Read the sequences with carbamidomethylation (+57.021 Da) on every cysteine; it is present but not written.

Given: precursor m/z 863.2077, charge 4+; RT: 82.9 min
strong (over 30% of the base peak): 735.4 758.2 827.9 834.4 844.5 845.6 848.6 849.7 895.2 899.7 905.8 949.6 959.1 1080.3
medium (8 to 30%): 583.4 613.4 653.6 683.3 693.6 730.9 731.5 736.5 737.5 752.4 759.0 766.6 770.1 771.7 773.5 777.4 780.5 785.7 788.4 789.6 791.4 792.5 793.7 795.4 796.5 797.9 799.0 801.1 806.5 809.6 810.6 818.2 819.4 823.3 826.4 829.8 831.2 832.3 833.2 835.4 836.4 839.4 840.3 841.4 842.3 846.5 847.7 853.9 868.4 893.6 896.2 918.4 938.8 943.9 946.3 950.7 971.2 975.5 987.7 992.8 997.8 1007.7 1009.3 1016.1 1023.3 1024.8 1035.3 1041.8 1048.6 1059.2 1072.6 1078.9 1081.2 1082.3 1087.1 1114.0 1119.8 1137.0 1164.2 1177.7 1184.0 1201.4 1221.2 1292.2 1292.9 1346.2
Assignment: RTDVLESRIYNIASAVQGGQIEVTIPEYAGAK picked at isotope +1
Assignment confidence: 55%
Alternatives: RTDVLESRIYNIASAVQGGQ[Deamidated]IEVTIPEYAGAK (25%)
Protein match: Putative uncharacterized protein YdcP (ydcP, P96633); Species: Bacillus subtilis
Fragment ions under the best match:
b25+++: 905.8
y7: 735.4
b15++: 845.6
b16++: 895.2
b21+++: 758.2
b23+++: 834.4
b17++: 959.1
y9: 949.6
y8: 848.6
b20++: 1080.3
y11: 1177.7
b22++: 1201.4
y7 13C: 736.5
y16++: 831.2
y10: 1048.6
y9 13C: 950.7
b19++: 1016.1

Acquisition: Organism: Bacillus subtilis subsp. subtilis str. 168. Proteolytic enzyme: trypsin. Ions fragmented via CID. Expect fragment mass errors of up to 0.5 m/z.